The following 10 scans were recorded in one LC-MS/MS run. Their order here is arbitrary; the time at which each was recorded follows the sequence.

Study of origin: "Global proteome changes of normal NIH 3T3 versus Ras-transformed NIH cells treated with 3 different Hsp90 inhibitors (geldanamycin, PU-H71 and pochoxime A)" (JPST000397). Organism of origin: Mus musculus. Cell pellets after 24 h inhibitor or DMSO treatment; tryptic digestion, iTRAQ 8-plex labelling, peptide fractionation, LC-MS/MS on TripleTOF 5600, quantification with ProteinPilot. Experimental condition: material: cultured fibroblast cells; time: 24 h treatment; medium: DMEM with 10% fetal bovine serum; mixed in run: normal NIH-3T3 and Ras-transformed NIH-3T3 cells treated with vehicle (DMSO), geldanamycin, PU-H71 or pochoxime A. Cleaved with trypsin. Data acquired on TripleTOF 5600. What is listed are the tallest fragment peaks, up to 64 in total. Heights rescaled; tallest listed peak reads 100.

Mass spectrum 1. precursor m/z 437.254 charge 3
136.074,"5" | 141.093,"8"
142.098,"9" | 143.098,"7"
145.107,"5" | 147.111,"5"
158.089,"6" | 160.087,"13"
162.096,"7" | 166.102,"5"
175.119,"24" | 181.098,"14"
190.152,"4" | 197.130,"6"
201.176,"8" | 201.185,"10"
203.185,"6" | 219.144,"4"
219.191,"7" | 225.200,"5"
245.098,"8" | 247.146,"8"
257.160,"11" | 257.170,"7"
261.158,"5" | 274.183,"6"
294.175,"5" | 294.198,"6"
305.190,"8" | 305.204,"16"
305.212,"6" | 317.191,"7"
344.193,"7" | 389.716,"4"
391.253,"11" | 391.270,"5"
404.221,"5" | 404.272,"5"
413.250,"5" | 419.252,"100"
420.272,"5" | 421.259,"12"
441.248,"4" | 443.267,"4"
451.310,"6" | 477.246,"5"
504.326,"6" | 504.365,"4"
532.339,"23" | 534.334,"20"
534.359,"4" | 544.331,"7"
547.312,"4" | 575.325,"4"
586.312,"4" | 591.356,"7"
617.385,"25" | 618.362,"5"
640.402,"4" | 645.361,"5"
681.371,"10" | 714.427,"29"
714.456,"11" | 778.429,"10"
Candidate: [+304.2054]-NIPM[+15.9949]LFVR (0.99)
Ion assignments:
136.074,"5" "none" | 141.093,"8" "none"
142.098,"9" "none" | 143.098,"7" "none"
145.107,"5" "none" | 147.111,"5" "none"
158.089,"6" "none" | 160.087,"13" "none"
162.096,"7" "none" | 166.102,"5" "none"
175.119,"24" "y1" | 181.098,"14" "none"
190.152,"4" "none" | 197.130,"6" "none"
201.176,"8" "none" | 201.185,"10" "none"
203.185,"6" "none" | 219.144,"4" "none"
219.191,"7" "none" | 225.200,"5" "none"
245.098,"8" "none" | 247.146,"8" "none"
257.160,"11" "y2-17" | 257.170,"7" "none"
261.158,"5" "none" | 274.183,"6" "y2"
294.175,"5" "none" | 294.198,"6" "none"
305.190,"8" "none" | 305.204,"16" "none"
305.212,"6" "whole tag" | 317.191,"7" "none"
344.193,"7" "none" | 389.716,"4" "y6(2+)"
391.253,"11" "a1" | 391.270,"5" "none"
404.221,"5" "none" | 404.272,"5" "none"
413.250,"5" "none" | 419.252,"100" "b1"
420.272,"5" "none" | 421.259,"12" "y3"
441.248,"4" "none" | 443.267,"4" "none"
451.310,"6" "none" | 477.246,"5" "none"
504.326,"6" "none" | 504.365,"4" "none"
532.339,"23" "b2" | 534.334,"20" "y4"
534.359,"4" "none" | 544.331,"7" "none"
547.312,"4" "none" | 575.325,"4" "none"
586.312,"4" "none" | 591.356,"7" "none"
617.385,"25" "none" | 618.362,"5" "none"
640.402,"4" "none" | 645.361,"5" "none"
681.371,"10" "y5" | 714.427,"29" "y6-64"
714.456,"11" "none" | 778.429,"10" "y6"
RT (min): 36.6

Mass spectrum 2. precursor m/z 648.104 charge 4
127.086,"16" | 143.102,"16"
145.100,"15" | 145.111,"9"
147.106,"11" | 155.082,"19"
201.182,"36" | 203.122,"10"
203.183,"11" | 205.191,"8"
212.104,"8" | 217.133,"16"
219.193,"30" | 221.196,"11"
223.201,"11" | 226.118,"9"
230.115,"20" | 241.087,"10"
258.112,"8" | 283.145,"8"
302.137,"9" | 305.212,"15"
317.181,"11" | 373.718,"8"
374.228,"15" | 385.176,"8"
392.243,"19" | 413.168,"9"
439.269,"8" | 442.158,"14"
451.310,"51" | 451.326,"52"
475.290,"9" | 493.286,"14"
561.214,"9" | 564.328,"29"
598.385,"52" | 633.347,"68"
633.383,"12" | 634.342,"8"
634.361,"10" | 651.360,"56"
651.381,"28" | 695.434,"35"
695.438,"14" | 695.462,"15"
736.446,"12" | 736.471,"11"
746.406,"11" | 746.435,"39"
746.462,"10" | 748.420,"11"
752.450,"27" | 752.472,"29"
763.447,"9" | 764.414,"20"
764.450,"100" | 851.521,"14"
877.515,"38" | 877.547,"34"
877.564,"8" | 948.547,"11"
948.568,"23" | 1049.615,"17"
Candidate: [+304.2054]-STASLLATQESDVMVGPFK[+304.2054] (0.99)
Ion assignments:
127.086,"16" "int. GP-28" | 143.102,"16" "none"
145.100,"15" "none" | 145.111,"9" "none"
147.106,"11" "none" | 155.082,"19" "int. GP"
201.182,"36" "none" | 203.122,"10" "none"
203.183,"11" "none" | 205.191,"8" "none"
212.104,"8" "int. TQ-18" | 217.133,"16" "none"
219.193,"30" "none" | 221.196,"11" "none"
223.201,"11" "none" | 226.118,"9" "none"
230.115,"20" "int. TQ" | 241.087,"10" "none"
258.112,"8" "none" | 283.145,"8" "none"
302.137,"9" "none" | 305.212,"15" "whole tag"
317.181,"11" "none" | 373.718,"8" "none"
374.228,"15" "none" | 385.176,"8" "none"
392.243,"19" "b1" | 413.168,"9" "none"
439.269,"8" "none" | 442.158,"14" "none"
451.310,"51" "y1" | 451.326,"52" "none"
475.290,"9" "b2-18" | 493.286,"14" "b2"
561.214,"9" "none" | 564.328,"29" "b3"
598.385,"52" "y2" | 633.347,"68" "b4-18"
633.383,"12" "none" | 634.342,"8" "none"
634.361,"10" "none" | 651.360,"56" "b4"
651.381,"28" "none" | 695.434,"35" "none"
695.438,"14" "y3" | 695.462,"15" "none"
736.446,"12" "a5" | 736.471,"11" "none"
746.406,"11" "none" | 746.435,"39" "b5-18"
746.462,"10" "none" | 748.420,"11" "none"
752.450,"27" "y4" | 752.472,"29" "none"
763.447,"9" "none" | 764.414,"20" "none"
764.450,"100" "b5" | 851.521,"14" "y5"
877.515,"38" "b6" | 877.547,"34" "none"
877.564,"8" "none" | 948.547,"11" "none"
948.568,"23" "b7" | 1049.615,"17" "b8"
RT (min): 43.2

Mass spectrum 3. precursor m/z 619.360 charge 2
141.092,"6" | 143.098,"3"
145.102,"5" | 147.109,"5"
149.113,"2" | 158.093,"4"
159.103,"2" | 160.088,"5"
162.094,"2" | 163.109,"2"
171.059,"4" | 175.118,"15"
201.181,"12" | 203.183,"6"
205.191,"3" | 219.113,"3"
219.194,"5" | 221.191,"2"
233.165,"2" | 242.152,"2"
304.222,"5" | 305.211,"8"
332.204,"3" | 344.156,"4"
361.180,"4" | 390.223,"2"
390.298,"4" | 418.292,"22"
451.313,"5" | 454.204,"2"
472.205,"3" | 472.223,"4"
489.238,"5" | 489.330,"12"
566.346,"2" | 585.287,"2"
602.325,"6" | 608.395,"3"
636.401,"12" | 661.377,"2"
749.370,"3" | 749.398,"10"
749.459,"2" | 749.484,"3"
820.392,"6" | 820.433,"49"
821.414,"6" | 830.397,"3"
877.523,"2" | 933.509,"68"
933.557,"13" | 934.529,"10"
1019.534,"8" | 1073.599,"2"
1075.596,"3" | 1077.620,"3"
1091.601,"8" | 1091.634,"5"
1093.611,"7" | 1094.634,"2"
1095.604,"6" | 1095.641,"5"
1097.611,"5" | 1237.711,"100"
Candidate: [+304.2054]-IAFLQGER (0.99)
Ion assignments:
141.092,"6" "none" | 143.098,"3" "none"
145.102,"5" "none" | 147.109,"5" "none"
149.113,"2" "none" | 158.093,"4" "y1-17"
159.103,"2" "none" | 160.088,"5" "none"
162.094,"2" "none" | 163.109,"2" "none"
171.059,"4" "none" | 175.118,"15" "y1"
201.181,"12" "none" | 203.183,"6" "none"
205.191,"3" "none" | 219.113,"3" "none"
219.194,"5" "none" | 221.191,"2" "none"
233.165,"2" "none" | 242.152,"2" "none"
304.222,"5" "none" | 305.211,"8" "whole tag"
332.204,"3" "none" | 344.156,"4" "y3-17"
361.180,"4" "y3" | 390.223,"2" "none"
390.298,"4" "a1" | 418.292,"22" "b1"
451.313,"5" "none" | 454.204,"2" "none"
472.205,"3" "none" | 472.223,"4" "y4-17"
489.238,"5" "y4" | 489.330,"12" "b2"
566.346,"2" "none" | 585.287,"2" "none"
602.325,"6" "y5" | 608.395,"3" "none"
636.401,"12" "b3" | 661.377,"2" "none"
749.370,"3" "none" | 749.398,"10" "y6"
749.459,"2" "none" | 749.484,"3" "b4"
820.392,"6" "none" | 820.433,"49" "y7"
821.414,"6" "none" | 830.397,"3" "none"
877.523,"2" "none" | 933.509,"68" "none"
933.557,"13" "none" | 934.529,"10" "none"
1019.534,"8" "none" | 1073.599,"2" "none"
1075.596,"3" "none" | 1077.620,"3" "none"
1091.601,"8" "none" | 1091.634,"5" "none"
1093.611,"7" "none" | 1094.634,"2" "none"
1095.604,"6" "none" | 1095.641,"5" "none"
1097.611,"5" "none" | 1237.711,"100" "precursor"
RT (min): 35.3

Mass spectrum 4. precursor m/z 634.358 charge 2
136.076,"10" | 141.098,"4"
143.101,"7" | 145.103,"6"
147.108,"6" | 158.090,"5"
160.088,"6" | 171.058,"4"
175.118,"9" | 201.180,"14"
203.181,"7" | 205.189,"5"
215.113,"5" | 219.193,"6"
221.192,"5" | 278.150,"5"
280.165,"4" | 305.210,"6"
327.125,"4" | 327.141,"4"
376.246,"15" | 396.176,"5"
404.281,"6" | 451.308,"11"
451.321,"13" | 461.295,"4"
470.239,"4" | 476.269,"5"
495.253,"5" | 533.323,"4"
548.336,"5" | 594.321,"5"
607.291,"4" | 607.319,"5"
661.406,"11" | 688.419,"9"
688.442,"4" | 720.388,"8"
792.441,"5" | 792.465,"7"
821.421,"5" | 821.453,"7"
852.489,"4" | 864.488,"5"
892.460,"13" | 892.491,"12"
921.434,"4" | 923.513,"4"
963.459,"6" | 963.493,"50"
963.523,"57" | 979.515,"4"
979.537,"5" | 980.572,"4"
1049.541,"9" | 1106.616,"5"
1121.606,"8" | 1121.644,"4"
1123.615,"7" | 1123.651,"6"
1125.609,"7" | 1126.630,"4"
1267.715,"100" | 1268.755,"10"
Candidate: [+304.2054]-AATLMMLGR (0.99)
Ion assignments:
136.076,"10" "none" | 141.098,"4" "none"
143.101,"7" "none" | 145.103,"6" "none"
147.108,"6" "none" | 158.090,"5" "y1-17"
160.088,"6" "none" | 171.058,"4" "none"
175.118,"9" "y1" | 201.180,"14" "none"
203.181,"7" "none" | 205.189,"5" "none"
215.113,"5" "y2-17" | 219.193,"6" "none"
221.192,"5" "none" | 278.150,"5" "none"
280.165,"4" "none" | 305.210,"6" "whole tag"
327.125,"4" "none" | 327.141,"4" "none"
376.246,"15" "b1" | 396.176,"5" "none"
404.281,"6" "none" | 451.308,"11" "none"
451.321,"13" "none" | 461.295,"4" "none"
470.239,"4" "none" | 476.269,"5" "y4"
495.253,"5" "none" | 533.323,"4" "none"
548.336,"5" "b3" | 594.321,"5" "none"
607.291,"4" "none" | 607.319,"5" "none"
661.406,"11" "b4" | 688.419,"9" "none"
688.442,"4" "none" | 720.388,"8" "y6"
792.441,"5" "none" | 792.465,"7" "b5"
821.421,"5" "y7" | 821.453,"7" "none"
852.489,"4" "none" | 864.488,"5" "none"
892.460,"13" "y8" | 892.491,"12" "none"
921.434,"4" "none" | 923.513,"4" "b6"
963.459,"6" "none" | 963.493,"50" "none"
963.523,"57" "none" | 979.515,"4" "none"
979.537,"5" "none" | 980.572,"4" "none"
1049.541,"9" "none" | 1106.616,"5" "none"
1121.606,"8" "none" | 1121.644,"4" "none"
1123.615,"7" "none" | 1123.651,"6" "none"
1125.609,"7" "none" | 1126.630,"4" "none"
1267.715,"100" "precursor" | 1268.755,"10" "none"
RT (min): 38.4

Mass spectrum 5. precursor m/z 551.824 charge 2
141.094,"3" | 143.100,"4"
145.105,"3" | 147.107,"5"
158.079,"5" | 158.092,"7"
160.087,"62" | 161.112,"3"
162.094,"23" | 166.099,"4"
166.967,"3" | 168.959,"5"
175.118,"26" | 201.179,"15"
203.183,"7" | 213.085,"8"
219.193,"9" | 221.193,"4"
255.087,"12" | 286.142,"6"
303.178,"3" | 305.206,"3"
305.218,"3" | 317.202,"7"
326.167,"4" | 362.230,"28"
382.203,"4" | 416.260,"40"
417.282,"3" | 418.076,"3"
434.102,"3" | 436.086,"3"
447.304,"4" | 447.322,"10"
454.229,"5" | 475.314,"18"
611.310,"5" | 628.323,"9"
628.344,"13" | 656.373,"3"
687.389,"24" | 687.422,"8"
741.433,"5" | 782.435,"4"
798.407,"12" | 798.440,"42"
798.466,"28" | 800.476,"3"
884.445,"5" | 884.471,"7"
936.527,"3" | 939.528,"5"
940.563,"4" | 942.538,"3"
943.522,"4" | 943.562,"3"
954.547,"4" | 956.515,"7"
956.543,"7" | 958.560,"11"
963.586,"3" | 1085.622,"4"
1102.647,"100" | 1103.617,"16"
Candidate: [+304.2054]-GLPDLQR (0.95)
Ion assignments:
141.094,"3" "none" | 143.100,"4" "none"
145.105,"3" "none" | 147.107,"5" "none"
158.079,"5" "none" | 158.092,"7" "y1-17"
160.087,"62" "none" | 161.112,"3" "none"
162.094,"23" "none" | 166.099,"4" "none"
166.967,"3" "none" | 168.959,"5" "none"
175.118,"26" "y1" | 201.179,"15" "none"
203.183,"7" "none" | 213.085,"8" "none"
219.193,"9" "none" | 221.193,"4" "none"
255.087,"12" "none" | 286.142,"6" "none"
303.178,"3" "y2" | 305.206,"3" "none"
305.218,"3" "none" | 317.202,"7" "none"
326.167,"4" "int. LPD" | 362.230,"28" "b1"
382.203,"4" "none" | 416.260,"40" "y3"
417.282,"3" "none" | 418.076,"3" "none"
434.102,"3" "none" | 436.086,"3" "none"
447.304,"4" "none" | 447.322,"10" "a2"
454.229,"5" "int. PDLQ" | 475.314,"18" "b2"
611.310,"5" "y5-17" | 628.323,"9" "none"
628.344,"13" "y5" | 656.373,"3" "none"
687.389,"24" "b4" | 687.422,"8" "none"
741.433,"5" "y6" | 782.435,"4" "none"
798.407,"12" "none" | 798.440,"42" "none"
798.466,"28" "none" | 800.476,"3" "b5"
884.445,"5" "none" | 884.471,"7" "none"
936.527,"3" "none" | 939.528,"5" "none"
940.563,"4" "none" | 942.538,"3" "none"
943.522,"4" "none" | 943.562,"3" "none"
954.547,"4" "none" | 956.515,"7" "none"
956.543,"7" "none" | 958.560,"11" "none"
963.586,"3" "none" | 1085.622,"4" "none"
1102.647,"100" "precursor" | 1103.617,"16" "none"
RT (min): 22.6

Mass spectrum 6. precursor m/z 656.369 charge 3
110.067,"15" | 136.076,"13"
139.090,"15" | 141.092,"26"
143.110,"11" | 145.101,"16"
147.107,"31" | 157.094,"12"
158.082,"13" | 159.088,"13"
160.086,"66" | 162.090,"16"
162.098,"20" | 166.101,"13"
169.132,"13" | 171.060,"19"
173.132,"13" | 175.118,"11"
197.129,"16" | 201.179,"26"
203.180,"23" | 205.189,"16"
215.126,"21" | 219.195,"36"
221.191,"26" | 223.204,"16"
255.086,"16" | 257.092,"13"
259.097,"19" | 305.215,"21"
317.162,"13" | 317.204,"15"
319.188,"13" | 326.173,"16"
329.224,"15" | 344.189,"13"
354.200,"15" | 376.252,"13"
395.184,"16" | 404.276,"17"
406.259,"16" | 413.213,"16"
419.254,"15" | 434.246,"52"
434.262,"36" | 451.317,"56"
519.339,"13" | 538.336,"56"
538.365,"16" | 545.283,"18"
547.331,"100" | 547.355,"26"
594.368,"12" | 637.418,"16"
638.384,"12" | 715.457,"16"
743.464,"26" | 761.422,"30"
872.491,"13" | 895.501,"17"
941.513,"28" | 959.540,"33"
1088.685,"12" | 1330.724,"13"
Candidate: [+304.2054]-EIPVESIEEVSK[+304.2054] (0.99)
Ion assignments:
110.067,"15" "none" | 136.076,"13" "none"
139.090,"15" "none" | 141.092,"26" "none"
143.110,"11" "none" | 145.101,"16" "none"
147.107,"31" "none" | 157.094,"12" "none"
158.082,"13" "none" | 159.088,"13" "none"
160.086,"66" "none" | 162.090,"16" "none"
162.098,"20" "none" | 166.101,"13" "none"
169.132,"13" "none" | 171.060,"19" "none"
173.132,"13" "none" | 175.118,"11" "none"
197.129,"16" "none" | 201.179,"26" "none"
203.180,"23" "none" | 205.189,"16" "none"
215.126,"21" "none" | 219.195,"36" "none"
221.191,"26" "none" | 223.204,"16" "none"
255.086,"16" "none" | 257.092,"13" "none"
259.097,"19" "none" | 305.215,"21" "whole tag"
317.162,"13" "none" | 317.204,"15" "none"
319.188,"13" "none" | 326.173,"16" "int. PVE"
329.224,"15" "none" | 344.189,"13" "none"
354.200,"15" "none" | 376.252,"13" "none"
395.184,"16" "none" | 404.276,"17" "none"
406.259,"16" "a1" | 413.213,"16" "none"
419.254,"15" "none" | 434.246,"52" "none"
434.262,"36" "b1" | 451.317,"56" "y1"
519.339,"13" "a2" | 538.336,"56" "none"
538.365,"16" "none" | 545.283,"18" "none"
547.331,"100" "b2" | 547.355,"26" "none"
594.368,"12" "none" | 637.418,"16" "y3"
638.384,"12" "none" | 715.457,"16" "none"
743.464,"26" "b4" | 761.422,"30" "none"
872.491,"13" "b5" | 895.501,"17" "y5"
941.513,"28" "b6-18" | 959.540,"33" "b6"
1088.685,"12" "none" | 1330.724,"13" "b9"
RT (min): 34.9

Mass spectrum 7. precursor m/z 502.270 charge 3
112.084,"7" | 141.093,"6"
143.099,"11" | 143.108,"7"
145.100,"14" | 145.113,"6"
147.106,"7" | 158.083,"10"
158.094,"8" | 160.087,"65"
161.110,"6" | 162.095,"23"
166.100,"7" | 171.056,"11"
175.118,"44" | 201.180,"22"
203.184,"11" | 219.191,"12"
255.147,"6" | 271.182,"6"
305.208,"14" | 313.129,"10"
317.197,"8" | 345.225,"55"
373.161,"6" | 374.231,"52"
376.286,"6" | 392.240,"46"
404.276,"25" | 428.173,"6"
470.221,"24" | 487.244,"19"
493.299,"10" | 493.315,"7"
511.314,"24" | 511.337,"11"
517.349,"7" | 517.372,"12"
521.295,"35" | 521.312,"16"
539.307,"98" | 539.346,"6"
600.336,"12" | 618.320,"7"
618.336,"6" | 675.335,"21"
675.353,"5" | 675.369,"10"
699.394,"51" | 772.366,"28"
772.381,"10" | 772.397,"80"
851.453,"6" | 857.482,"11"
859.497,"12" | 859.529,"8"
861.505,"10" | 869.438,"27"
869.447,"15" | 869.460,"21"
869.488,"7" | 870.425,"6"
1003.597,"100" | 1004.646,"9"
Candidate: [+304.2054]-SFPPPGSADGLR (0.99)
Ion assignments:
112.084,"7" "none" | 141.093,"6" "none"
143.099,"11" "none" | 143.108,"7" "none"
145.100,"14" "none" | 145.113,"6" "none"
147.106,"7" "none" | 158.083,"10" "none"
158.094,"8" "y1-17" | 160.087,"65" "none"
161.110,"6" "none" | 162.095,"23" "none"
166.100,"7" "none" | 171.056,"11" "none"
175.118,"44" "y1" | 201.180,"22" "none"
203.184,"11" "none" | 219.191,"12" "none"
255.147,"6" "none" | 271.182,"6" "y2-17"
305.208,"14" "none" | 313.129,"10" "none"
317.197,"8" "none" | 345.225,"55" "y3"
373.161,"6" "none" | 374.231,"52" "none"
376.286,"6" "none" | 392.240,"46" "b1"
404.276,"25" "none" | 428.173,"6" "int. PGSAD"
470.221,"24" "none" | 487.244,"19" "none"
493.299,"10" "none" | 493.315,"7" "none"
511.314,"24" "a2" | 511.337,"11" "none"
517.349,"7" "none" | 517.372,"12" "none"
521.295,"35" "b2-18" | 521.312,"16" "none"
539.307,"98" "b2" | 539.346,"6" "none"
600.336,"12" "none" | 618.320,"7" "y6"
618.336,"6" "none" | 675.335,"21" "y7"
675.353,"5" "none" | 675.369,"10" "none"
699.394,"51" "none" | 772.366,"28" "none"
772.381,"10" "none" | 772.397,"80" "y8"
851.453,"6" "y9-18" | 857.482,"11" "none"
859.497,"12" "none" | 859.529,"8" "none"
861.505,"10" "none" | 869.438,"27" "none"
869.447,"15" "y9" | 869.460,"21" "none"
869.488,"7" "b6-18" | 870.425,"6" "none"
1003.597,"100" "none" | 1004.646,"9" "none"
RT (min): 25.5

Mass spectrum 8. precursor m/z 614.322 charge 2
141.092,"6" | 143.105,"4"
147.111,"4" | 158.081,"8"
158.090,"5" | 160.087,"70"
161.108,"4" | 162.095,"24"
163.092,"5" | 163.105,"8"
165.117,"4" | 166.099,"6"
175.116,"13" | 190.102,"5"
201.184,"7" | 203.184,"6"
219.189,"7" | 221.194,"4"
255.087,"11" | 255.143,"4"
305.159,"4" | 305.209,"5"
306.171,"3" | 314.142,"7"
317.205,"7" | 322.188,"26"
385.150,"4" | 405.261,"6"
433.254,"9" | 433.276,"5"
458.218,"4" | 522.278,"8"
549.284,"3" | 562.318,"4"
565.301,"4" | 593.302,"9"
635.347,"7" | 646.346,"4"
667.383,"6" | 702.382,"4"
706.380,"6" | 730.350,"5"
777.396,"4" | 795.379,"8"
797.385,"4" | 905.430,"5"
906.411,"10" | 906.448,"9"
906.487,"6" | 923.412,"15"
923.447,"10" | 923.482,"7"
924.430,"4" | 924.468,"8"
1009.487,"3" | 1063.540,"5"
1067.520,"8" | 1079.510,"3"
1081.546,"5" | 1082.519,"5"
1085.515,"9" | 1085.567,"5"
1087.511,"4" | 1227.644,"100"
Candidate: [+304.2054]-QC[+57.0215]LAEFR (0.98)
Ion assignments:
141.092,"6" "none" | 143.105,"4" "none"
147.111,"4" "none" | 158.081,"8" "none"
158.090,"5" "y1-17" | 160.087,"70" "none"
161.108,"4" "none" | 162.095,"24" "none"
163.092,"5" "none" | 163.105,"8" "none"
165.117,"4" "none" | 166.099,"6" "none"
175.116,"13" "y1" | 190.102,"5" "none"
201.184,"7" "none" | 203.184,"6" "none"
219.189,"7" "none" | 221.194,"4" "none"
255.087,"11" "none" | 255.143,"4" "none"
305.159,"4" "y2-17" | 305.209,"5" "whole tag"
306.171,"3" "none" | 314.142,"7" "none"
317.205,"7" "none" | 322.188,"26" "y2"
385.150,"4" "none" | 405.261,"6" "none"
433.254,"9" "none" | 433.276,"5" "b1"
458.218,"4" "none" | 522.278,"8" "none"
549.284,"3" "none" | 562.318,"4" "none"
565.301,"4" "a2" | 593.302,"9" "b2"
635.347,"7" "y5" | 646.346,"4" "none"
667.383,"6" "none" | 702.382,"4" "none"
706.380,"6" "b3" | 730.350,"5" "none"
777.396,"4" "none" | 795.379,"8" "y6"
797.385,"4" "none" | 905.430,"5" "none"
906.411,"10" "none" | 906.448,"9" "b5"
906.487,"6" "none" | 923.412,"15" "none"
923.447,"10" "none" | 923.482,"7" "none"
924.430,"4" "none" | 924.468,"8" "none"
1009.487,"3" "none" | 1063.540,"5" "none"
1067.520,"8" "none" | 1079.510,"3" "none"
1081.546,"5" "none" | 1082.519,"5" "none"
1085.515,"9" "none" | 1085.567,"5" "none"
1087.511,"4" "none" | 1227.644,"100" "precursor"
RT (min): 24.1

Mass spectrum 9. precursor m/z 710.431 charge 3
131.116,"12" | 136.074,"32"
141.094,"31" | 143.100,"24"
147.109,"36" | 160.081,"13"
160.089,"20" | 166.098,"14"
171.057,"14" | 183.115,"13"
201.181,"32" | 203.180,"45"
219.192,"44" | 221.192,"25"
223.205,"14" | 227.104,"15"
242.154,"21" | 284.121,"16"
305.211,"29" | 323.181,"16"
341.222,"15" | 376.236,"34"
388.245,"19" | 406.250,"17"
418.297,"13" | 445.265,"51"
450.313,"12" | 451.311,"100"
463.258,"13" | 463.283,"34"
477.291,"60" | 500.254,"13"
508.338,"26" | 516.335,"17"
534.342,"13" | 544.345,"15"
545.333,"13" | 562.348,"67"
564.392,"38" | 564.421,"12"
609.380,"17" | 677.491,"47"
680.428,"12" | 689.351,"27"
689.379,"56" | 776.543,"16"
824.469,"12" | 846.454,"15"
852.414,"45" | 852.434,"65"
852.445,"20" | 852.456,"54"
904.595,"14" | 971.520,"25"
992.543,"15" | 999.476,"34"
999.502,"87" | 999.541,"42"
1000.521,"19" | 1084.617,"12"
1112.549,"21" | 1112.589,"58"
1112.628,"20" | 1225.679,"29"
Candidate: [+304.2054]-TAPDYFLLQVLLK[+304.2054] (0.99)
Ion assignments:
131.116,"12" "none" | 136.074,"32" "Imm-Y"
141.094,"31" "none" | 143.100,"24" "none"
147.109,"36" "none" | 160.081,"13" "none"
160.089,"20" "none" | 166.098,"14" "none"
171.057,"14" "none" | 183.115,"13" "none"
201.181,"32" "none" | 203.180,"45" "none"
219.192,"44" "none" | 221.192,"25" "none"
223.205,"14" "none" | 227.104,"15" "none"
242.154,"21" "none" | 284.121,"16" "int. APD"
305.211,"29" "whole tag" | 323.181,"16" "none"
341.222,"15" "none" | 376.236,"34" "none"
388.245,"19" "none" | 406.250,"17" "b1"
418.297,"13" "none" | 445.265,"51" "none"
450.313,"12" "none" | 451.311,"100" "y1"
463.258,"13" "none" | 463.283,"34" "none"
477.291,"60" "b2" | 500.254,"13" "none"
508.338,"26" "none" | 516.335,"17" "none"
534.342,"13" "none" | 544.345,"15" "none"
545.333,"13" "none" | 562.348,"67" "none"
564.392,"38" "y2" | 564.421,"12" "none"
609.380,"17" "none" | 677.491,"47" "y3"
680.428,"12" "none" | 689.351,"27" "none"
689.379,"56" "b4" | 776.543,"16" "y4"
824.469,"12" "none" | 846.454,"15" "none"
852.414,"45" "none" | 852.434,"65" "none"
852.445,"20" "b5" | 852.456,"54" "none"
904.595,"14" "y5" | 971.520,"25" "none"
992.543,"15" "none" | 999.476,"34" "none"
999.502,"87" "b6" | 999.541,"42" "none"
1000.521,"19" "none" | 1084.617,"12" "none"
1112.549,"21" "none" | 1112.589,"58" "b7"
1112.628,"20" "none" | 1225.679,"29" "b8"
RT (min): 52.5

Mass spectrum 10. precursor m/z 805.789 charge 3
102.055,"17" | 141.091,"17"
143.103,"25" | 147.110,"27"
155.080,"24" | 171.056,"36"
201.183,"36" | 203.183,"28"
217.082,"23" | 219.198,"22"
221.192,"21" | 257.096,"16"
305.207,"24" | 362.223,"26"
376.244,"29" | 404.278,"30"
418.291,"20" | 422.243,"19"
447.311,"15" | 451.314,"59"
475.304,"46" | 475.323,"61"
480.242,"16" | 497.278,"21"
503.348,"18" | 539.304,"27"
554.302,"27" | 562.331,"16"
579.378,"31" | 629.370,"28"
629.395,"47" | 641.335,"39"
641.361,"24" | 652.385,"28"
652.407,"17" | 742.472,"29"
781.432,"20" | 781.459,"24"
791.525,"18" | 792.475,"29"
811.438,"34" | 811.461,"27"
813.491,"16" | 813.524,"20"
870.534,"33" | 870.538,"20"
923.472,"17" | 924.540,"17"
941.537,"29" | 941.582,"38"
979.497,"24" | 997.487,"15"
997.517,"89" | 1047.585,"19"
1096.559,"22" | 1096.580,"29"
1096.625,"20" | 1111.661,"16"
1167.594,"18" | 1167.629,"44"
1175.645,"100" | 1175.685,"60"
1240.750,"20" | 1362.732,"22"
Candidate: [+304.2054]-GLPGIAGALGEPGPLGISGPPGAR (0.99)
Ion assignments:
102.055,"17" "Imm-E" | 141.091,"17" "none"
143.103,"25" "none" | 147.110,"27" "none"
155.080,"24" "none" | 171.056,"36" "none"
201.183,"36" "none" | 203.183,"28" "none"
217.082,"23" "none" | 219.198,"22" "none"
221.192,"21" "none" | 257.096,"16" "none"
305.207,"24" "none" | 362.223,"26" "none"
376.244,"29" "none" | 404.278,"30" "none"
418.291,"20" "none" | 422.243,"19" "none"
447.311,"15" "none" | 451.314,"59" "none"
475.304,"46" "none" | 475.323,"61" "b2"
480.242,"16" "none" | 497.278,"21" "y5"
503.348,"18" "none" | 539.304,"27" "none"
554.302,"27" "y6" | 562.331,"16" "none"
579.378,"31" "none" | 629.370,"28" "none"
629.395,"47" "b4" | 641.335,"39" "y7"
641.361,"24" "none" | 652.385,"28" "none"
652.407,"17" "none" | 742.472,"29" "b5"
781.432,"20" "none" | 781.459,"24" "none"
791.525,"18" "none" | 792.475,"29" "none"
811.438,"34" "y9" | 811.461,"27" "none"
813.491,"16" "none" | 813.524,"20" "b6"
870.534,"33" "b7" | 870.538,"20" "none"
923.472,"17" "none" | 924.540,"17" "y10"
941.537,"29" "none" | 941.582,"38" "b8"
979.497,"24" "none" | 997.487,"15" "none"
997.517,"89" "none" | 1047.585,"19" "none"
1096.559,"22" "none" | 1096.580,"29" "none"
1096.625,"20" "none" | 1111.661,"16" "b10"
1167.594,"18" "none" | 1167.629,"44" "none"
1175.645,"100" "y13" | 1175.685,"60" "none"
1240.750,"20" "none" | 1362.732,"22" "none"
RT (min): 46.0